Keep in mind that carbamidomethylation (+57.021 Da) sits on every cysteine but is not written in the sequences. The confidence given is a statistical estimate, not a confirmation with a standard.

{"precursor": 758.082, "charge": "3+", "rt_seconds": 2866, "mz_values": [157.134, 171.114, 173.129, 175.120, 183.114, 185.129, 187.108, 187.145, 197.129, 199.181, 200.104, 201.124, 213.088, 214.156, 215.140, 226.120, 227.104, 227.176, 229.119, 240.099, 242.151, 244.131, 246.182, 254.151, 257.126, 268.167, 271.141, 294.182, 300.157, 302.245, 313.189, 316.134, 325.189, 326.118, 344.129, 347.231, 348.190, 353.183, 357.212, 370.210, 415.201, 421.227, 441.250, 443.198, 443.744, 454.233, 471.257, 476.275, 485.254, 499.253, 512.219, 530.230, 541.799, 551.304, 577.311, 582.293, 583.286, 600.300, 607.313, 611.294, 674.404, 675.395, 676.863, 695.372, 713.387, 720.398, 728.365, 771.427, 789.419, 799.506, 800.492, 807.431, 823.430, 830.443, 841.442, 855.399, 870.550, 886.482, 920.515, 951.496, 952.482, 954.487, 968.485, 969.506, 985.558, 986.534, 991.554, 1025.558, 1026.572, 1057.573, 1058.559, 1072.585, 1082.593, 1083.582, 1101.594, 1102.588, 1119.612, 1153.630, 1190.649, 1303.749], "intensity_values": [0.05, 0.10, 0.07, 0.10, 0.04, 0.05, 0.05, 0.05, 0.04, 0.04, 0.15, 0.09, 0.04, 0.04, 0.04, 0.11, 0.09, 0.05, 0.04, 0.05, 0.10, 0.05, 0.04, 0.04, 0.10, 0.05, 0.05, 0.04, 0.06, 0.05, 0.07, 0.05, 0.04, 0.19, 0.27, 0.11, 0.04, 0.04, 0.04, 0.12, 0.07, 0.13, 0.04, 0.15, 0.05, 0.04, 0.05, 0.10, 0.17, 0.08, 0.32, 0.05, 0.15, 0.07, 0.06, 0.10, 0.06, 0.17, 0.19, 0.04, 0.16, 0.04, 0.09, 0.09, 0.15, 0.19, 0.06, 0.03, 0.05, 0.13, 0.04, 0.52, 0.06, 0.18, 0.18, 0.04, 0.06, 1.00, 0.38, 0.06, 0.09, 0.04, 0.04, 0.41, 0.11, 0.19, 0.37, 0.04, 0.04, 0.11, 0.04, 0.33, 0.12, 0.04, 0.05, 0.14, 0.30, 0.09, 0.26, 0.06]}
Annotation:
ion	m/z
y2 +VK	246.182
y3 +T	347.231
y4 +E	476.275
y5 +M	607.313
y6 +L	720.398
y7 +S	807.431
y8 +L	920.515
y9 +A	991.554
y10 +Q	1119.612
y11 +A	1190.649
b2 +LG	171.114
b3 +A	242.151
b4 +Q	370.210
b5 +E	499.253
b6 +T	600.300
b7 +L	713.387
b8 +Q	841.442
b9 +Q	969.506
b10 +L	1082.593
b11 +A	1153.630
y7-H2O	789.419
y10-H2O	1101.594
y10-NH3	1102.588
y10-H2O^2+	551.304
y14-H2O^2+	771.427
b4-NH3	353.183
b6-H2O	582.293
b7-H2O	695.372
b8-H2O	823.430
b9-H2O	951.496
b9-NH3	952.482
a3	214.156
a5	471.257
internal-LA-CO	157.134
internal-LS-CO	173.129
internal-LS-H2O	183.114
internal-LA	185.129
internal-TL-CO	187.145
internal-TL-H2O	197.129
internal-AQ	200.104
internal-LS	201.124
internal-TL	215.140
internal-QQ	257.126
internal-AQA	271.141
internal-QLA	313.189
internal-QQLA	441.250
Hits:
1) LGAQETLQQLAQALSLMETVK (0.99)
PTMs: none | Explained intensity: 50% | Bonds covered: 18 of 20 | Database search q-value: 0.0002 | Protein: Perilipin 3 (PLIN3, A0A9L0SRM1) | Protein positions: 369-389 | Species: Equus caballus | Observed mass: 2271.224 Da | Order not shown by the fragments: L1-G2, V20-K21

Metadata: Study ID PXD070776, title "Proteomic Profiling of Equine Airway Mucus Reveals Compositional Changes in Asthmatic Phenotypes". Sample source (organism): Equus caballus. Sample details: material: airway mucus from bronchoalveolar lavage fluid; extract: Alcian Blue precipitated mucus pellet, FASP tryptic digest. Digestion protease: trypsin. Fragmentation: HCD; instrument: Q Exactive HF.